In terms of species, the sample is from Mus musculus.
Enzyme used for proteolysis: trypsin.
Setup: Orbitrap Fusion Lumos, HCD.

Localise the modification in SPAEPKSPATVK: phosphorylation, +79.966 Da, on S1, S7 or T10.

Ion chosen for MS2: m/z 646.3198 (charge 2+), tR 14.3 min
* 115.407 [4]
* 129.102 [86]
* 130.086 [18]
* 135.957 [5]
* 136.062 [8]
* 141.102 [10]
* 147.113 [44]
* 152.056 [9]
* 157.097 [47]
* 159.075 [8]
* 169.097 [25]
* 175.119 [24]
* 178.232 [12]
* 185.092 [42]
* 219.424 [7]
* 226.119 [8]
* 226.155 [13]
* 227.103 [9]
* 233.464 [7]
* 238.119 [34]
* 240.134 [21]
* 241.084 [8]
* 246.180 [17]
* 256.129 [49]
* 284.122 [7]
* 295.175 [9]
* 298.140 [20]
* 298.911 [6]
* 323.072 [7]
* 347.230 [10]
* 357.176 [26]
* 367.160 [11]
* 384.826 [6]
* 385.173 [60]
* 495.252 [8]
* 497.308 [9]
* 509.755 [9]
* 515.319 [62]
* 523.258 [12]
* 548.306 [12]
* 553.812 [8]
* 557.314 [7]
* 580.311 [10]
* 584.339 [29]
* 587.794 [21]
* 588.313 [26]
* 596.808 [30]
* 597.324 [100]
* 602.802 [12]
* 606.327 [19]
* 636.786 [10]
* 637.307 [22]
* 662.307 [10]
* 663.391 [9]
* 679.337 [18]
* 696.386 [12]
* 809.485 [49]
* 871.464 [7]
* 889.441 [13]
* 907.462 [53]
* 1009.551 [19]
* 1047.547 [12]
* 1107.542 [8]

Localization to S7 is in line with y3 at 347.230 and y5 at 515.319; localization to T10 is not. With the modification on S7 there is a fit to b3 at 256.129, b4 at 385.173 and y8 at 907.462; with it on S1 there is not. Modified at S7: SPAEPKS[+79.9663]PATVK.

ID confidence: 99%
Assigned peaks: {"y1-18": 129.102, "y1-17": 130.086, "PA-28 internal": 141.102, "y1": 147.113, "a2": 157.097, "PA internal": 169.097, "b2": 185.092, "PK internal": 226.155, "EP internal": 227.103, "b3-18": 238.119, "y2": 246.180, "b3": 256.129, "PAE internal": 298.140, "y3": 347.230, "a4": 357.176, "b4-18": 367.160, "b4": 385.173, "y5-18": 497.308, "y9-18(2+)": 509.755, "y5": 515.319, "y11-98(2+)": 553.812, "y6-98": 584.339, "precursor-98(2+)": 597.324, "y11(2+)": 602.802, "precursor-18(2+)": 637.307, "b7-98": 679.337, "y8-98": 809.485, "y8": 907.462, "b11-98": 1047.547, "y10": 1107.542}